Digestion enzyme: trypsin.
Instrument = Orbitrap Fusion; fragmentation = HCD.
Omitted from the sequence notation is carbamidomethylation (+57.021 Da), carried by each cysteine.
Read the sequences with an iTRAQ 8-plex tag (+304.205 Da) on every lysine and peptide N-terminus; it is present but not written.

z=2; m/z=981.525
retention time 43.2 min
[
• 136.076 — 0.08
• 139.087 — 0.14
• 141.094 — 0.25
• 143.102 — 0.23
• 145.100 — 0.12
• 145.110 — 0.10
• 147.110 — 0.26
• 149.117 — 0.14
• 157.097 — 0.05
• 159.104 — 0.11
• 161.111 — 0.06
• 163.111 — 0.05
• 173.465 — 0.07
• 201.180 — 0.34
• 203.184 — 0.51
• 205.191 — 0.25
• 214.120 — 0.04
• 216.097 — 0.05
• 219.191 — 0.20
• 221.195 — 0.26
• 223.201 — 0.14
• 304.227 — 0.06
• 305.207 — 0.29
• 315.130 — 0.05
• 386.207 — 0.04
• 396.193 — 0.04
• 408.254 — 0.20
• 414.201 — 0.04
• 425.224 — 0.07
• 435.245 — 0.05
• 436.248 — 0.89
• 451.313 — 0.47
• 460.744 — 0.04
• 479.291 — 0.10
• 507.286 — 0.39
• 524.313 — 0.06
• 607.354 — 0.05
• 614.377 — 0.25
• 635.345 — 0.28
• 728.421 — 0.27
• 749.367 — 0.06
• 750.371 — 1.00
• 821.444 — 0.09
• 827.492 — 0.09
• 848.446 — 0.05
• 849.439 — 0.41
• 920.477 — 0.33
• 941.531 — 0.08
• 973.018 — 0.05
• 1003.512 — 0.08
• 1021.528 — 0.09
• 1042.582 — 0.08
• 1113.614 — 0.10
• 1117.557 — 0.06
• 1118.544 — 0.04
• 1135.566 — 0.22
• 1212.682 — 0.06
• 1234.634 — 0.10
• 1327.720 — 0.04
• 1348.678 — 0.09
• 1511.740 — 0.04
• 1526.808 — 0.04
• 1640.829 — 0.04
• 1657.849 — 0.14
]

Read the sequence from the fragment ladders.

For precursor m/z 981.525 and charge 2+: neutral mass 1961.035 Da.

With water plus a proton (19.018) as the starting point, the y ladder from the C-terminus reads:
y1 451.313: +432.295 = K(+304.21)
y2 614.377: +163.064 = Y
y3 728.421: +114.044 = N
y4 827.492: +99.071 = V
y5 941.531: +114.039 = N
y6 1042.582: +101.051 = T
y7 1113.614: +71.032 = A
y8 1212.682: +99.068 = V
y9 1327.720: +115.038 = D
y11 1526.808: +199.088 = perhaps A + Q (order unknown)
Taking the last y ion from MH+ leaves 435.23 = M with the terminal +304.21

b ladder (N-terminus first), start = proton (1.007):
b1 436.248: +435.241 = M with the terminal +304.21
b2 507.286: +71.038 = A
b3 635.345: +128.059 = Q
b4 750.371: +115.026 = D
b5 849.439: +99.068 = V
b6 920.477: +71.038 = A
b7 1021.528: +101.051 = T
b8 1135.566: +114.038 = N
b9 1234.634: +99.068 = V
b10 1348.678: +114.044 = N
b11 1511.740: +163.062 = Y
Gap from the last b ion to MH+ - H2O: 432.29 = K(+304.21)

The peptide MAQDVATNVNYK is the match, with a theoretical mass of 1961.050 Da.

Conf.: very strong, 99%
Peak identities:
y1 451.313
y2 614.377
y3 728.421
y4 827.492
y5 941.531
y6 1042.582
y7 1113.614
y8 1212.682
y9 1327.720
y11 1526.808
b1 436.248
b2 507.286
b3 635.345
b4 750.371
b5 849.439
b6 920.477
b7 1021.528
b8 1135.566
b9 1234.634
b10 1348.678
b11 1511.740
b7-H2O 1003.512
b8-H2O 1117.557
b8-NH3 1118.544
a1 408.254
a2 479.291
a3 607.354
a5 821.444
precursor-NH3++ 973.018
int NV 214.120
int TN 216.097
int AQD 315.130
imm. Y 136.076